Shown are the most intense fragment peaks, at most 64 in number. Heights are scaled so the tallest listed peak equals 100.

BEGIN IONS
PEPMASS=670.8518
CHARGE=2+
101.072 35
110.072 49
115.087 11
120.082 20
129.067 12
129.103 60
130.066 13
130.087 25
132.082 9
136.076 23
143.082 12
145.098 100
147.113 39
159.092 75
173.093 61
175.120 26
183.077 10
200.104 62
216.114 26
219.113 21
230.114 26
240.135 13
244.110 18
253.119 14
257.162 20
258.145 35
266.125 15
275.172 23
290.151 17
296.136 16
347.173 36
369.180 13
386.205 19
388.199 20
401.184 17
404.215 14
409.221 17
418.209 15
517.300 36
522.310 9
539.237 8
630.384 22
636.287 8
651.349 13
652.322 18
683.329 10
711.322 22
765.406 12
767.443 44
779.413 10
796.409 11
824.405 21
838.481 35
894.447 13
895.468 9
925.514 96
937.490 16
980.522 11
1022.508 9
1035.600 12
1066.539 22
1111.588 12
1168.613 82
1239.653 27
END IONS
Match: TAGWSAHILEQK (prob. 0.99)
Chemical formula: C60H93N17O18
Precursor mass error: +0.4 ppm
Bonds covered: 11 of 11
Source protein: citrate synthase (unknown stereospecificity) (citA3, A0ABY3Z0Q5)
Location: 324-335
Neutral mass: 1339.689 Da
Peak annotations:
147.11	y1
275.17	y2
404.22	y3
517.30	y4
630.38	y5
767.44	y6
838.48	y7
925.51	y8
1111.59	y9
1168.61	y10
1239.65	y11
173.09	b2
230.11	b3
711.32	b7
824.41	b8
937.49	b9
1066.54	b10
129.10	y1-H2O
130.09	y1-NH3
257.16	y2-H2O
258.15	y2-NH3
386.21	y3-H2O
145.10	a2
683.33	a7
796.41	a8
129.07	int(AG)
216.11	int(GW-CO)
244.11	int(GW)
296.14	int(SAH)
409.22	int(SAHI)
101.07	Imm-Q
110.07	Imm-H
159.09	Imm-W

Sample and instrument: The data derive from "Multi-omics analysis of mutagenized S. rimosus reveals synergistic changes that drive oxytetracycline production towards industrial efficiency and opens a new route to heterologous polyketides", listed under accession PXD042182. The biological material was derived from Streptomyces rimosus subsp. rimosus. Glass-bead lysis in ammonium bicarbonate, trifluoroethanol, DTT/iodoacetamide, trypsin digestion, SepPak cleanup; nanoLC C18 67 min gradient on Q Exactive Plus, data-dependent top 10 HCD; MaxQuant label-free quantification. Digestion enzyme: trypsin. Note that fragments of known charge are reported as if singly charged.